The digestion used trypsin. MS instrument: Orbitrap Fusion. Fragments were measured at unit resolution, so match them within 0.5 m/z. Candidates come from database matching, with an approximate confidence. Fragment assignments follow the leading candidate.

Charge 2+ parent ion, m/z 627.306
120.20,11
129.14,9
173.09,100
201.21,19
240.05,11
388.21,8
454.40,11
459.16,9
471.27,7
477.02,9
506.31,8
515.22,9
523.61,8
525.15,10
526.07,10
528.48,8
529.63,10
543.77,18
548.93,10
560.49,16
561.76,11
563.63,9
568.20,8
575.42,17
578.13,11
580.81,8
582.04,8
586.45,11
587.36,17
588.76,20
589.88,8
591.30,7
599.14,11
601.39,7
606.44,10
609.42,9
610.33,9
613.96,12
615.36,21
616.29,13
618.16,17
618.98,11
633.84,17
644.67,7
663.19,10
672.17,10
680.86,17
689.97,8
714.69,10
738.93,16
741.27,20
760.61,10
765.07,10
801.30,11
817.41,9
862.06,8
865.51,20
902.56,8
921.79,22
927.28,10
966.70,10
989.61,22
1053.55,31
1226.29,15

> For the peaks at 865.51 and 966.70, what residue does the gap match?
The peaks are 101.19 apart, matching threonine (T) with residue mass 101.05.

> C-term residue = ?
That is lysine (K).

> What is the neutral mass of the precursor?
With 1.00728 as the proton mass, (m/z − 1.00728) × 2 = 1252.597 Da.

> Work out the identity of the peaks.
129.14 (y1-H2O); 173.09 (a2); 201.21 (b2); 388.21 (y3); 591.30 (b6); 663.19 (y5); 865.51 (y7); 966.70 (y8); 1053.55 (y9)

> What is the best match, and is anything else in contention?
SISTSDQM(ox)LQK (99%)

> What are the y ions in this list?
y3, y5, y7, y8 and y9.